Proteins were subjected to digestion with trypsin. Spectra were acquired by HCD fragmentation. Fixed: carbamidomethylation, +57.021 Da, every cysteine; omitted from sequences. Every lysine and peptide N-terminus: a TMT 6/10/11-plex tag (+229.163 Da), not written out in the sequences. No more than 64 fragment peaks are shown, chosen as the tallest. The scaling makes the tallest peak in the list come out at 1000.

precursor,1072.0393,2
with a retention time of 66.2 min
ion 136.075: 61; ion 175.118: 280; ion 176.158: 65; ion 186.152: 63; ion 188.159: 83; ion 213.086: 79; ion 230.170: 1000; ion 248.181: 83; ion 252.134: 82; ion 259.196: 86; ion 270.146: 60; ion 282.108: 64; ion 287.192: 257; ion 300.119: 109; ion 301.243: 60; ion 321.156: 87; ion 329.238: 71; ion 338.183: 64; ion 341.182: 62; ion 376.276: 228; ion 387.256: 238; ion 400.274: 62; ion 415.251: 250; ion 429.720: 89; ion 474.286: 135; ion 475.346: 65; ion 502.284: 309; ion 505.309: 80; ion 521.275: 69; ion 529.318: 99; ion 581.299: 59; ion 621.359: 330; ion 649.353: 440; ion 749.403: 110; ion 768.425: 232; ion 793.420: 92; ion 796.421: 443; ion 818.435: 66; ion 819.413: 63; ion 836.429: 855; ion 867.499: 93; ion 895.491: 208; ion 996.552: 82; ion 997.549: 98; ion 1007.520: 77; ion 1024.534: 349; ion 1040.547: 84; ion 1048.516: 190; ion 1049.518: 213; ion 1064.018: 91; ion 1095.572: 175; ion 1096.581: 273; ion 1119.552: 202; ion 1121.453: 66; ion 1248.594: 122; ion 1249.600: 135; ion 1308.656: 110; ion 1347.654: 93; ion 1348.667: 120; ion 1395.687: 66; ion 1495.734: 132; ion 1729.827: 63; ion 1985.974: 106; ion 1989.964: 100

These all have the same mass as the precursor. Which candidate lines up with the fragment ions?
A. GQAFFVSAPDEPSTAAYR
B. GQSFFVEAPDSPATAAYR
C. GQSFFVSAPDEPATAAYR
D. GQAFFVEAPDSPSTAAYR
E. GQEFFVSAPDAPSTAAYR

B = GQSFFVEAPDSPATAAYR. Matched b and y ions per candidate: 5 for A, 17 for B, 12 for C, 5 for D and 10 for E.

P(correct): 99%
Peak assignments: 136.075 is Y immonium | 175.118 is y1 | 213.086 is internal-PD | 230.170 is cleaved tag | 252.134 is internal-PAT-H2O | 259.196 is a1 | 270.146 is internal-PAT | 282.108 is internal-PDS-H2O | 287.192 is b1 | 300.119 is internal-PDS | 321.156 is y2-NH3 | 338.183 is y2 | 341.182 is internal-PATA | 387.256 is a2 | 415.251 is b2 | 474.286 is a3 | 502.284 is b3 | 581.299 is y5 | 621.359 is a4 | 649.353 is b4 | 749.403 is y7 | 768.425 is a5 | 796.421 is b5 | 819.413 is y8-NH3 | 836.429 is y8 | 867.499 is a6 | 895.491 is b6 | 1007.520 is b7-NH3 | 1024.534 is b7 | 1048.516 is y10 | 1049.518 is y10 iso1 | 1095.572 is b8 | 1119.552 is y11 | 1248.594 is y12 | 1249.600 is y12 iso1 | 1347.654 is y13 | 1348.667 is y13 iso1